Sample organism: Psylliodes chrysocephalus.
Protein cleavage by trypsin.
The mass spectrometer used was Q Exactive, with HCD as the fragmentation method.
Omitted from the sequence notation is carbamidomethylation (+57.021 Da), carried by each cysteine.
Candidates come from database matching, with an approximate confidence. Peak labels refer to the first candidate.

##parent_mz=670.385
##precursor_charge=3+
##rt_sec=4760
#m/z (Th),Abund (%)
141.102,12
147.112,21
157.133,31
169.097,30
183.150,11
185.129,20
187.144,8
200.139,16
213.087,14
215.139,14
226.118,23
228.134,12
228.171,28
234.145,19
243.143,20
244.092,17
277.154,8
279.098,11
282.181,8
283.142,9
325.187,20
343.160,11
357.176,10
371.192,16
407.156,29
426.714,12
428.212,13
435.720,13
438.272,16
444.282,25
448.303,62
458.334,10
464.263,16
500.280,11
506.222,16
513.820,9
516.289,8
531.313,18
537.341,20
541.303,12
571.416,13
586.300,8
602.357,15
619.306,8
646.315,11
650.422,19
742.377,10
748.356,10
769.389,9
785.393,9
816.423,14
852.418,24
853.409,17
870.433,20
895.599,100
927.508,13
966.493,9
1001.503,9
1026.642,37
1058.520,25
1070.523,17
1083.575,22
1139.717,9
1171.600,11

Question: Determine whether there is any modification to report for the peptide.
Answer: None.

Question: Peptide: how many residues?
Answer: The peptide is 18 residues long.

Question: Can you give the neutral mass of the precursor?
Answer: 2008.133 Da, obtained as 3 × (m/z − 1.00728).

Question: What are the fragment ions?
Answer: y1 = 147.112 | a2 = 157.133 | b2 = 185.129 | y2-H2O = 228.171 | int PQV = 325.187 | int DIN = 343.160 | int LQD = 357.176 | b4 = 428.212 | int PQVL = 438.272 | y8 2+ = 448.303 | y4 = 458.334 | y9 2+ = 513.820 | int PQVLV = 537.341 | b5 = 541.303 | y5 = 571.416 | int PQVLVL = 650.422 | b7 = 769.389 | b8-H2O = 852.418 | b8-NH3 = 853.409 | b8 = 870.433 | y8 = 895.599 | b9-NH3 = 966.493 | y9 = 1026.642 | y10 = 1139.717

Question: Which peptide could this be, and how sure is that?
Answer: ALQDINNTIMPQVLVLVK 0.99

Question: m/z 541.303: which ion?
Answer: The peak at m/z 541.303 is assigned to b5, which represents the first 5 residues (ALQDI), charge 1+.

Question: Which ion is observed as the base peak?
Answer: m/z 895.599 is labelled y8, which refers to the last 8 residues (PQVLVLVK), charge 1+.

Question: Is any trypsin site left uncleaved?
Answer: Zero missed sites.

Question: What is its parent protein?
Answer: Uncharacterized protein (PSYICH_LOCUS4608, A0A9P0G9U7), residues 2548 to 2565.